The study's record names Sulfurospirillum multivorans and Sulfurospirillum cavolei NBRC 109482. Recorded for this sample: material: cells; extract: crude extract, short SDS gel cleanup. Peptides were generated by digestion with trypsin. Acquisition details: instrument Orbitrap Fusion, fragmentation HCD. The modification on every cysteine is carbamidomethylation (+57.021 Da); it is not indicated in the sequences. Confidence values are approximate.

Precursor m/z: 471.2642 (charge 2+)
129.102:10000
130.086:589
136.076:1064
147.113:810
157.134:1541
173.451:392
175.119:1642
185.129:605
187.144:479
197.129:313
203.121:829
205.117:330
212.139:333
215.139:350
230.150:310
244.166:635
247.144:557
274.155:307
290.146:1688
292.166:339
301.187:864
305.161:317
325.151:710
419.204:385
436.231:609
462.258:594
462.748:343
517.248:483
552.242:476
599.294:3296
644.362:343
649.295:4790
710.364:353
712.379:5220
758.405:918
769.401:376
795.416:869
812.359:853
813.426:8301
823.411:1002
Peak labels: y1 +R = 175.119; y3 +NF = 436.231; y4 +Y = 599.294; y5 +I = 712.379; y6 +T = 813.426; b2 +KT = 230.150; y2-NH3 = 305.161; y3-NH3 = 419.204; y6-H2O = 795.416; b2-H2O = 212.139; precursor-H2O 2+ = 462.258; precursor-NH3 2+ = 462.748; int TI-CO = 187.144; int TI-H2O = 197.129; int TI = 215.139; immonium Y = 136.076
Best candidate: KTIYNFR
Conf.: 99%
Could also be: n/a
Modified residues: none; Molecular formula: C44H68N12O11; Calculated mass: 940.5131 Da; Matched intensity: 45%; Backbone bonds with an ion: 5 of 6; Neutral mass: 940.514 Da